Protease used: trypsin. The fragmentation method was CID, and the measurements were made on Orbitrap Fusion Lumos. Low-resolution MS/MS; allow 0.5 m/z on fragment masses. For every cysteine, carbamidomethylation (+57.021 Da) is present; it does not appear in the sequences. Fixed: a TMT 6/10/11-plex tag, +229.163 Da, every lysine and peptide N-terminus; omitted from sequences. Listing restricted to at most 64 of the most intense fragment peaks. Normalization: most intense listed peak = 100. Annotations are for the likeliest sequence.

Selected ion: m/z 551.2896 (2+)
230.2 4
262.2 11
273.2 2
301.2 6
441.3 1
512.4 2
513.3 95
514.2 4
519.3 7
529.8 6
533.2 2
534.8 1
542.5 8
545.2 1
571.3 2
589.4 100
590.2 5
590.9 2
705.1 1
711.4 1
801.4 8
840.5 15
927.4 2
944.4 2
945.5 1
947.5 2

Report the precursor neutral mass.
1100.565 Da = 2 × (m/z − 1.00728).

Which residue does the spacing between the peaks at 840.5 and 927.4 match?
It works out to 86.9, which fits serine (S) (residue mass 87.0).

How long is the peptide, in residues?
Length: 8 residues.

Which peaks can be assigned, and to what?
ion	m/z
y2	262.2
y5	589.4
y7	801.4
b1	301.2
b3	513.3
b5	711.4
b6	840.5
b7	927.4
y5-H2O	571.3
a1	273.2
p-H2O(2+)	542.5
b3 iso1	514.2
y5 iso1	590.2

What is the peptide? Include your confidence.
APDPTESR 0.99

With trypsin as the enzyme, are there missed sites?
Missed sites: 0.

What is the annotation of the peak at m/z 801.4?
The signal at m/z 801.4 corresponds to y7, namely the last 7 residues (PDPTESR), charge 1+.